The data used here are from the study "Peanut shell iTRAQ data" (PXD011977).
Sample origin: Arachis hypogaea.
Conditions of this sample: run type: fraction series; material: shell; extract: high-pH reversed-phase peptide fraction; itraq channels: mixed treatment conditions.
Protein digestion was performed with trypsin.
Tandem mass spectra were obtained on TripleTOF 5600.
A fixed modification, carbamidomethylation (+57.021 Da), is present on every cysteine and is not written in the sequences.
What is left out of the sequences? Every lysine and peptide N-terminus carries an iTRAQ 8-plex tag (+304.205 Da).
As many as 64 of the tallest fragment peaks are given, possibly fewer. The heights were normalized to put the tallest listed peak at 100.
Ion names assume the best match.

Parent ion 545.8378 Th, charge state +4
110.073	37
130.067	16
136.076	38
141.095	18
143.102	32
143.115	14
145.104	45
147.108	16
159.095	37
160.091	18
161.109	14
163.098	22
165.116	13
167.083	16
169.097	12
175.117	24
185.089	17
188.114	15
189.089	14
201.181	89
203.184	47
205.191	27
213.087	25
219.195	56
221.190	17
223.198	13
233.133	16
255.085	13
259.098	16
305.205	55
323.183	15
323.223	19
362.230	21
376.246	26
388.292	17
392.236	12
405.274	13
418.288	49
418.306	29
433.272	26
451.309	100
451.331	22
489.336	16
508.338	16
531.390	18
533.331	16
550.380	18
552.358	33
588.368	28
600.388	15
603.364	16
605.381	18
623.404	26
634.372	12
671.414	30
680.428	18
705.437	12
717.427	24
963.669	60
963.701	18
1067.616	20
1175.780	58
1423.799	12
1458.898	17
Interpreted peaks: 451.309 (y1), 531.390 (b2), 552.358 (y2), 588.368 (y11^3), 605.381 (y3-H2O), 623.404 (y3), 671.414 (b7-H2O^2), 680.428 (b7^2), 705.437 (y4-NH3), 963.669 (b3), 1175.780 (b5), 1458.898 (b8)
Best match: LLKPDPSVVATK
Estimated confidence: confident
Mods: only the fixed ones
Chemical formula: C79[13C]21H174N23[15N]3O26
Precursor error: -22.3 ppm
Explained intensity: 26%
Bond coverage: 9 of 11
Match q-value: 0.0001
Order not fixed by the main ion series: P4-D5, P6-S7